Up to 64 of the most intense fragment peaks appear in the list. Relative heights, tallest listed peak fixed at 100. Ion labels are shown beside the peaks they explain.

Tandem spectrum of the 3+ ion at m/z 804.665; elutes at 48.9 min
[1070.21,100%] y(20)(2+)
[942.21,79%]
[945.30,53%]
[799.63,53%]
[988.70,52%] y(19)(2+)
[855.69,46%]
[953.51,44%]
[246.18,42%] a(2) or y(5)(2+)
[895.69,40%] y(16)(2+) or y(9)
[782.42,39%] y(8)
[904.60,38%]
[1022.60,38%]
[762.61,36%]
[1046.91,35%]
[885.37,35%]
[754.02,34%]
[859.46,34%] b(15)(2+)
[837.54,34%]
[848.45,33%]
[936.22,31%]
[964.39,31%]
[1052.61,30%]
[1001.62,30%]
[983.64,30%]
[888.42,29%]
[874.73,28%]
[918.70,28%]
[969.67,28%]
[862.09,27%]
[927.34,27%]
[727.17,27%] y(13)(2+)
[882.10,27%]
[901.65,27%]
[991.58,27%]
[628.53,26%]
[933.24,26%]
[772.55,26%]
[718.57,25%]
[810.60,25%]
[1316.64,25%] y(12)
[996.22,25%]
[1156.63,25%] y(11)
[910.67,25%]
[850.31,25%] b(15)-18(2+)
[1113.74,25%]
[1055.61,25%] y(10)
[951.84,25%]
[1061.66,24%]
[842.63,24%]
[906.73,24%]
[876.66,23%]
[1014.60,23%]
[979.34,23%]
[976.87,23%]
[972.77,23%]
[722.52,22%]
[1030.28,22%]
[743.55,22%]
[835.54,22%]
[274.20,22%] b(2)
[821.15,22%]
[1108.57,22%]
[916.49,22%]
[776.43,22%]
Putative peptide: C(+57.02)IYAGGSSYHC(+57.02)TC(+57.02)LSGFSGDGR [0.90]
Modifications: carbamidomethylation on C1, carbamidomethylation on C11 and carbamidomethylation on C13
Chemical formula: C99H146N30O35S3
Explained intensity: 23%
Bonds covered: 8 of 21
Protein match: Nidogen-1 (NID1, A0A6J0T6Z0)
Protein positions: 772-793
Organism: Pogona vitticeps
Stretches of unproven order: C1-I2, A4-Y9, C13-L14, G16-R22

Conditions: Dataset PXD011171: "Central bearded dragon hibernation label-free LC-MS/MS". The sample is from Pogona vitticeps. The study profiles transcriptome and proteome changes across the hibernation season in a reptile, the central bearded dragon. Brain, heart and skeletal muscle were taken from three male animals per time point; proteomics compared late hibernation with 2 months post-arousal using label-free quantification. The protease used was trypsin. Instrument for these spectra: Orbitrap Fusion Lumos. Fragments were measured at unit resolution, so match them within 0.5 m/z.